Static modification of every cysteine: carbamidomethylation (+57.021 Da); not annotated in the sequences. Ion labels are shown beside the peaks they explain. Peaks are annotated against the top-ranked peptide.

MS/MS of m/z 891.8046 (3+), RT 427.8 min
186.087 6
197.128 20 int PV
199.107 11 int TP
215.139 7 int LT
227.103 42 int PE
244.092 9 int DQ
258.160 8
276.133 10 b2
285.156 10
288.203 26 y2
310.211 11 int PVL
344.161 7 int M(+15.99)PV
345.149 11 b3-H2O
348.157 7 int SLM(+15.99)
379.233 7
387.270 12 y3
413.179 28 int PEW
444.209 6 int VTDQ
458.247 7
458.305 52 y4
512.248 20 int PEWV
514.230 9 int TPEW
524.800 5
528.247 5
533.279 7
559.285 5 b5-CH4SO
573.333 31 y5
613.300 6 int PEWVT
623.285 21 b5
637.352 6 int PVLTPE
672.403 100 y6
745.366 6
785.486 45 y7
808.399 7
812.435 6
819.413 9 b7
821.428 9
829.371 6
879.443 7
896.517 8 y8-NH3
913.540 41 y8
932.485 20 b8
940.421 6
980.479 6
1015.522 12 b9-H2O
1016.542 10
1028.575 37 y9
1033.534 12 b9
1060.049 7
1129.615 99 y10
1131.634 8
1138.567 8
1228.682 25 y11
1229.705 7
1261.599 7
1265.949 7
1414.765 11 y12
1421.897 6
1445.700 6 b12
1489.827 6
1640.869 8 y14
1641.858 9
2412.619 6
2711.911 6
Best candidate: FQSLM(+15.99)PVLTPEWVTDQIVDAVLR [high]
Modified residues: oxidation on M5; Chemical formula: C122H193N29O36S; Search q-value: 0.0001; Protein: Epidermal retinol dehydrogenase 2 (TRIADDRAFT_62171, B3SD14); Position in protein: 234-256; Precursor neutral mass: 2672.392 Da; Order taken from the database: F1-Q2, S3-M5, P6-V7, P10-E11, L22-R23

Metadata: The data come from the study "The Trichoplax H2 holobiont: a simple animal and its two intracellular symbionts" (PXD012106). Sample source (organism): Trichoplax sp. H2. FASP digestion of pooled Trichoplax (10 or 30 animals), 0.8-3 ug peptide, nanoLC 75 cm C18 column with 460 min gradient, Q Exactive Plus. The sample was digested using trypsin. Method used for fragmentation: HCD.